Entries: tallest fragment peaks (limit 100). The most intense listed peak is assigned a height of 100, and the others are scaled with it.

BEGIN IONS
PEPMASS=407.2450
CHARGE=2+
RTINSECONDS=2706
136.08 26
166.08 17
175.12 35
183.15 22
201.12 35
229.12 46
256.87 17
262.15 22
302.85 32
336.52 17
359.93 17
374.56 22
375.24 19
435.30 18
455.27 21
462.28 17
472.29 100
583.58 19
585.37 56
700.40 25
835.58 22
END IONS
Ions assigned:
m/z 175.12: y1
m/z 201.12: a2
m/z 229.12: b2
m/z 262.15: y2
m/z 375.24: y3
m/z 455.27: y4-17
m/z 472.29: y4
m/z 585.37: y5
m/z 700.40: y6
Suggested sequence: IDLPLSR, 99%
Mods: none
Elemental formula: C36H64N10O11
Calculated monoisotopic mass: 812.4756 Da
Precursor error: -0.2 ppm
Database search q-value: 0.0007
Neutral mass: 812.475 Da
Cleavage: one end was not made by the enzyme

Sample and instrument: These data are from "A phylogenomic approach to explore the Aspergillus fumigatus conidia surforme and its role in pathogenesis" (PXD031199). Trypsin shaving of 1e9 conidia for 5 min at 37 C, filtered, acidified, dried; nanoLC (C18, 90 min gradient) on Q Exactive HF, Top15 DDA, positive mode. Peptides were produced with trypsin as the protease. Measurements were performed with Q Exactive HF as the instrument.